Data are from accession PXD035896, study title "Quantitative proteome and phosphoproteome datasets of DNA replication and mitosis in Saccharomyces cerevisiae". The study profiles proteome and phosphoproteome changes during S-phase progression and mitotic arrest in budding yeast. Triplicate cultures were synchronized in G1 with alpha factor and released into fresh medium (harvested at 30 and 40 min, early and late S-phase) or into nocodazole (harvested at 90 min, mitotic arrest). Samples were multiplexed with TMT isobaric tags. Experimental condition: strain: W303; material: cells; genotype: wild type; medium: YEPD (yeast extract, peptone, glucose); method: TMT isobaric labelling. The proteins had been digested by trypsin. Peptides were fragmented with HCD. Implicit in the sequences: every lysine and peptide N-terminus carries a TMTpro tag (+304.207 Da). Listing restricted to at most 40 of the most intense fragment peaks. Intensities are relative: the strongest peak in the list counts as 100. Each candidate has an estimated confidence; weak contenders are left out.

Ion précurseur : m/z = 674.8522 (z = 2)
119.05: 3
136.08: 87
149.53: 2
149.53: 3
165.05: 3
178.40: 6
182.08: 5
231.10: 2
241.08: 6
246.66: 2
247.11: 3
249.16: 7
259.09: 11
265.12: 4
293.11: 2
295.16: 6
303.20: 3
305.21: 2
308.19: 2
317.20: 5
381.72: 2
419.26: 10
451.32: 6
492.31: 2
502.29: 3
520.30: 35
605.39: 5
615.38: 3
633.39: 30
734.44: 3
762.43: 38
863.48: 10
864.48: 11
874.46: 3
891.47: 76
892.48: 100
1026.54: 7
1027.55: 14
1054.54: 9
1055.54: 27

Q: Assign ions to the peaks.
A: [(136.08, "Y immonium"), (182.08, "y1"), (231.10, "internal-EE-CO"), (241.08, "internal-EE-H2O"), (259.09, "internal-EE"), (265.12, "internal-EY-CO"), (293.11, "internal-EY"), (295.16, "y2"), (305.21, "intact tag"), (419.26, "b1"), (492.31, "a2"), (502.29, "b2-H2O"), (520.30, "b2"), (605.39, "a3"), (615.38, "b3-H2O"), (633.39, "b3"), (734.44, "a4"), (762.43, "b4"), (863.48, "a5"), (891.47, "b5"), (1026.54, "a6"), (1054.54, "b6")]

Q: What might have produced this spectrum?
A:
* NTLEEYIY - 0.99